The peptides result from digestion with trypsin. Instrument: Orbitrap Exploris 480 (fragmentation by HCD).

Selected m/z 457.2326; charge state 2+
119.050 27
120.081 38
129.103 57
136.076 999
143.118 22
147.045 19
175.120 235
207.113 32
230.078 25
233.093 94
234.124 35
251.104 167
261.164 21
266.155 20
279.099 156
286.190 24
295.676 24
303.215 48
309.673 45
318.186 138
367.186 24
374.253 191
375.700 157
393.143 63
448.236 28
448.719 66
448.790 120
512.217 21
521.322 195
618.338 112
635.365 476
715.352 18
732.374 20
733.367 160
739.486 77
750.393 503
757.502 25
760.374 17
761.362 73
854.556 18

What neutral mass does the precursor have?
912.451 Da, the result of (m/z minus 1.00728) times 2.

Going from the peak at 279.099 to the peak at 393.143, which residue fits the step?
A gap of 114.044 fits asparagine (N), residue mass 114.043.

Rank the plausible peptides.
YDNFAKR, 0.99

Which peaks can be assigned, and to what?
immonium F 120.081, immonium Y 136.076, y1 175.120, internal DN 230.078, a2 251.104, y4^2 261.164, b2 279.099, y2-NH3 286.190, y2 303.215, y5-NH3^2 309.673, y5^2 318.186, y6-NH3^2 367.186, y3 374.253, y6^2 375.700, b3 393.143, precursor-NH3^2 448.719, y4 521.322, y5-NH3 618.338, y5 635.365, y6-NH3 733.367, y6 750.393

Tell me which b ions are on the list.
b2 and b3.

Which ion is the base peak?
The peak at m/z 136.076 comes from immonium Y, that is, the immonium ion of tyrosine.